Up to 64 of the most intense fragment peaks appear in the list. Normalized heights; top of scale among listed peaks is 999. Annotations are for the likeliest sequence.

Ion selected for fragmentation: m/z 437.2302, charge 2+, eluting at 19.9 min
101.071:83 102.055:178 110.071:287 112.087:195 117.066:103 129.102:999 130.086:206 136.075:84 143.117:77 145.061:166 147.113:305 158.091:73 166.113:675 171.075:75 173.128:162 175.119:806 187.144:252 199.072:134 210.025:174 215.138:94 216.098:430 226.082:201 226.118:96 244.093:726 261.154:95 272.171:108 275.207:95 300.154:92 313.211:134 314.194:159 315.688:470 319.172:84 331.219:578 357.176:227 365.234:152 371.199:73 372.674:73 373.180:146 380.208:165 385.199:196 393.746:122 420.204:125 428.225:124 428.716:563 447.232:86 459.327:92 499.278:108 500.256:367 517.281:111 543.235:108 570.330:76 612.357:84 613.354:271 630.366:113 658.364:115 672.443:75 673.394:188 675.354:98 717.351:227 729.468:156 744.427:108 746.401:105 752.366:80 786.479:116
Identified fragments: 175.119 (y(1)); 331.219 (y(2)); 517.281 (y(4)); 630.366 (y(5)); 315.688 (y(5)^2); 380.208 (y(6)^2); 244.093 (b(2)); 357.176 (b(3)); 543.235 (b(5)); 158.091 (y(1)-NH3); 313.211 (y(2)-H2O); 314.194 (y(2)-NH3); 500.256 (y(4)-NH3); 612.357 (y(5)-H2O); 371.199 (y(6)-H2O^2); 226.082 (b(2)-H2O); 216.098 (a(2)); 428.225 (precursor-H2O^2); 428.716 (precursor-NH3^2); 300.154 (internal LAD); 102.055 (imm. E); 112.087 (imm. R-NH3)
Possible peptides:
1. NELADRR - very strong
Error: -0.7 ppm; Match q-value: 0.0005; Organism: Mus musculus

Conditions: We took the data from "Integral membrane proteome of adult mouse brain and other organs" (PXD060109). Sample from Mus musculus. Protease for the digest: trypsin.